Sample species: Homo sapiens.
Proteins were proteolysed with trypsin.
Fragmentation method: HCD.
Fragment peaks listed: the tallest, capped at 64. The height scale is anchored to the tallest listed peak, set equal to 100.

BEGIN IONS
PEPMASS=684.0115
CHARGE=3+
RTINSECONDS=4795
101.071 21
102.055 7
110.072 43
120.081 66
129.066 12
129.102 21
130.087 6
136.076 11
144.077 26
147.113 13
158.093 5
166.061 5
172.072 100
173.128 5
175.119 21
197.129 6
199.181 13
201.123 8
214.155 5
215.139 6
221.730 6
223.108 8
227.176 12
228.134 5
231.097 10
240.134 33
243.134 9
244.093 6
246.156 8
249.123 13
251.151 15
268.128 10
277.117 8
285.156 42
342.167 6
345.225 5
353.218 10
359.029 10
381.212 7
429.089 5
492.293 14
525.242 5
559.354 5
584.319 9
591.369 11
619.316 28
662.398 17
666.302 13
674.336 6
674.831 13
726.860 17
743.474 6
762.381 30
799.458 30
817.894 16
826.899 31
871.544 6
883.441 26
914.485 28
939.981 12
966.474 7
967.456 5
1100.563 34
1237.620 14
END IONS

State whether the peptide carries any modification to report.
Yes. Modification(s): carbamylation on the N-terminus.

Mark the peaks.
mz,ion
175.119,y1
246.156,y2
345.225,y3
492.293,y4
662.398,y6
799.458,y7
914.485,y8
1100.563,y9
1237.620,y10
619.316,y10(2+)
726.860,y12(2+)
762.381,y13(2+)
826.899,y14(2+)
883.441,y15(2+)
939.981,y16(2+)
172.072,b1
285.156,b2
158.093,y1-NH3
674.336,y11-H2O(2+)
674.831,y11-NH3(2+)
817.894,y14-H2O(2+)
268.128,b2-NH3
381.212,b3-NH3
144.077,a1
199.181,internal-LL-CO
215.139,internal-LE-CO
227.176,internal-LL
243.134,internal-LE
101.071,imm Q
102.055,imm E
110.072,imm H
120.081,imm F

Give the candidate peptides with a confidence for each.
[+43.0058]-QLLEASQHWDHAVFVAR
ID confidence: 0.99

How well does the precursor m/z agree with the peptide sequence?
m/z calculated: 684.0133. Resulting error: -2.6 ppm.

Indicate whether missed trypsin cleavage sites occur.
The peptide contains none.

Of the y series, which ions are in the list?
y1, y2, y3, y4, y6, y7, y8, y9, y10, y12, y13, y14, y15 and y16.

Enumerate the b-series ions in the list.
b1 and b2.